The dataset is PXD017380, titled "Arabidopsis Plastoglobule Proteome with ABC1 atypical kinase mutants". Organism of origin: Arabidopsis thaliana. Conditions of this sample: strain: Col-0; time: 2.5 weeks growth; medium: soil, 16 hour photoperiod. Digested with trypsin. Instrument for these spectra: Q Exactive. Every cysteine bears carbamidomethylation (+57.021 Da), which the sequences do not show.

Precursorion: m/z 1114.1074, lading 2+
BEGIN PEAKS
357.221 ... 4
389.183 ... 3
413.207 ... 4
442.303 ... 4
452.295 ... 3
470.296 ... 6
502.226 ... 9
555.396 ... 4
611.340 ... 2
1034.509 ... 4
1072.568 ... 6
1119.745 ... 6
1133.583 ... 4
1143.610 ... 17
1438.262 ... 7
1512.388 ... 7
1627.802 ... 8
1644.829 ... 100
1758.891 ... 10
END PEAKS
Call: IWGLLQSSESFDPAILQPIL - tentative, 40% or anything else - tentative, 60%
Precursor neutral mass: 2226.200 Da
Assigned peaks: 470.296 y4 | 1644.829 b15 | 1627.802 b15-NH3